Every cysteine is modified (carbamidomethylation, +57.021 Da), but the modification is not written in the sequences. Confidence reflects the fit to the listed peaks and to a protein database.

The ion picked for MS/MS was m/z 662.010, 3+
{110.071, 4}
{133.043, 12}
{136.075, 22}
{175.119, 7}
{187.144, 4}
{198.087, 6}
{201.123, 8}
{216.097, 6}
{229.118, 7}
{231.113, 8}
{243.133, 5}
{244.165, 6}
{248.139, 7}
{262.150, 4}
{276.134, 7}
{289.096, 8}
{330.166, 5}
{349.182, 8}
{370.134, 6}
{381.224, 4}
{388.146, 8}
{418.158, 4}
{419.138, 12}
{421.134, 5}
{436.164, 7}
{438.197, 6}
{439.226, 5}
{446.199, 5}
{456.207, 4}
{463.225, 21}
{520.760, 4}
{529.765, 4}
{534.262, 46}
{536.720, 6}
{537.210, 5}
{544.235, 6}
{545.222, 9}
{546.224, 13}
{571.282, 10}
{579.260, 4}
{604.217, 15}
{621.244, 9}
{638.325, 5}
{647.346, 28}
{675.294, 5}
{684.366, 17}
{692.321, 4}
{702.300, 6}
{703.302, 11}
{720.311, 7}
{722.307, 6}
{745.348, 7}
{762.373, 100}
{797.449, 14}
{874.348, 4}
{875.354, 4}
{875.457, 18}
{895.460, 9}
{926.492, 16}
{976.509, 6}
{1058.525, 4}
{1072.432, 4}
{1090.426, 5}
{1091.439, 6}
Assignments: y2 +PK = 244.165; y3 +H = 381.224; y5 +EQ = 638.325; y8 +GTV = 895.460; y9 +Y = 1058.525; y9^2+ = 529.765; b5 = 571.282; b6 +L = 684.366; b7 +L = 797.449; b8 +E = 926.492; y9-H2O^2+ = 520.760; b4-NH3 = 439.226; immonium H = 110.071; immonium Y = 136.075
Proposed peptides: {"RVEADLLEYGTVEQHPK": "99%"}
Mods: none
Formula: C87H138N24O29
Theoretical neutral mass: 1983.0062 Da
Matched intensity: 19%
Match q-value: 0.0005

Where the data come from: Metaproteomic analysis of biological traces recovered from historical garments to identify proteins from humans, microbes and other organisms. Thirteen textile samples were analysed. Recorded for this sample: material: biological traces on historical clothing; extract: SDS-PAGE single band, trypsin digest. Digestion enzyme: trypsin. Source instrument: Orbitrap Astral.